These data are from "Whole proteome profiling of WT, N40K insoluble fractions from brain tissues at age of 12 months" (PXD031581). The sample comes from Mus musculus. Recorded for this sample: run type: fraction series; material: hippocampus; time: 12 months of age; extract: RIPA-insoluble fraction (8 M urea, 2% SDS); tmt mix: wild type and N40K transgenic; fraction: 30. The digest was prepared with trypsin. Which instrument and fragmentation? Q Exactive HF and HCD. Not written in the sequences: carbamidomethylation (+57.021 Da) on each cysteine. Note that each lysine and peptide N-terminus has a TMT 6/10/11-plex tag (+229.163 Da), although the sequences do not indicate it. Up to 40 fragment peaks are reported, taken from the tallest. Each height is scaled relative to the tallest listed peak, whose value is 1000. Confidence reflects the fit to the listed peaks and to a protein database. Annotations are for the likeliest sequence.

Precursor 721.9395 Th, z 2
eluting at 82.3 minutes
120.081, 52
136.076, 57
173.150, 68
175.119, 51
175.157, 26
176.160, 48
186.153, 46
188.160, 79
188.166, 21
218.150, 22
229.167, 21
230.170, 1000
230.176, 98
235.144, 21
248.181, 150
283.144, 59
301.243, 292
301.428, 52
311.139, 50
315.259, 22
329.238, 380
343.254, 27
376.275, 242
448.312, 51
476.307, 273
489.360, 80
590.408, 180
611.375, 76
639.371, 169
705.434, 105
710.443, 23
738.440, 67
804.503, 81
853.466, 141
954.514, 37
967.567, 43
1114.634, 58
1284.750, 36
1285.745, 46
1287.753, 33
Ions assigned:
376.275 → y_1
489.360 → y_2
590.408 → y_3
705.434 → y_4
804.503 → y_5
967.567 → y_6
1114.634 → y_7
329.238 → b_1
476.307 → b_2
639.371 → b_3
738.440 → b_4
853.466 → b_5
954.514 → b_6
301.243 → a_1
448.312 → a_2
611.375 → a_3
710.443 → a_4
283.144 → int(FY-28)
311.139 → int(FY)
120.081 → imm(F)
136.076 → imm(Y)
230.170 → intact tag
Shortlist: {"VFYVDTLK": "99%"}
Mods: only the fixed ones; Share of listed intensity explained: 80%; Backbone bonds with an ion: 7 of 7; From protein: WD repeat-containing protein 3 (Wdr3, Q8BHB4); Order not shown by the fragments: none